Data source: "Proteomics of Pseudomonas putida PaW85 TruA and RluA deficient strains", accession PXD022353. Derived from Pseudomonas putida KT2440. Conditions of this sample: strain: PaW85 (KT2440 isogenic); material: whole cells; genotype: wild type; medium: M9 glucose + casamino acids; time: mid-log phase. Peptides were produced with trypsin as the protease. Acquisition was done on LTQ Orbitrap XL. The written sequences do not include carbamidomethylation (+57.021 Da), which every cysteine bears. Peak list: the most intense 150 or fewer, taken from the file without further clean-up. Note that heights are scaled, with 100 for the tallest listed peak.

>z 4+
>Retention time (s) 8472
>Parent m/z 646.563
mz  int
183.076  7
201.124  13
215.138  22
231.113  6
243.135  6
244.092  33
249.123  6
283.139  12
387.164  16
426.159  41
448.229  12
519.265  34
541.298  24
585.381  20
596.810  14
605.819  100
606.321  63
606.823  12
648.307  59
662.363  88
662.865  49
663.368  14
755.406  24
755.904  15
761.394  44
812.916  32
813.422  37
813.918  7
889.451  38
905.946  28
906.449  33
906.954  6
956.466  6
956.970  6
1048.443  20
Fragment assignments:
b2-18: 183.076
internal IE-28: 215.138
internal IE: 243.135
internal GAD: 244.092
b5-18: 426.159
y9^2+: 541.298
y5: 585.381
y10-18^2+: 596.810
y10^2+: 605.819
y10^2+ isotope: 606.321
y10^2+ 2nd isotope: 606.823
y11^2+: 662.363
y11^2+ isotope: 662.865
y11^2+ 2nd isotope: 663.368
y12^2+: 755.406
y12^2+ isotope: 755.904
y13^2+: 812.916
y13^2+ isotope: 813.422
y13^2+ 2nd isotope: 813.918
y15^2+: 905.946
y15^2+ isotope: 906.449
y15^2+ 2nd isotope: 906.954
y16^2+: 956.466
y16^2+ isotope: 956.970
Interpretation: EAGADINTGEDWIELDMHGKRPK as its M+1 isotope
Match probability: 85%
Mods: none; Molecular formula: C110H172N32O38S; Calculated mass: 2581.2231 Da; Explained intensity: 73%; Backbone bonds with an ion: 8 of 22; Neutral mass: 2582.223 Da (M+1 peak); Residues whose order the peaks leave open: E1-N7, G9-E10, L15-H18, G19-K23
Further peaks fit a co-eluting peptide: EFQQLEASWR/2 at m/z 647.31, with y3 448.229, y4 519.265, y5 648.307, y6 761.394, y7 889.451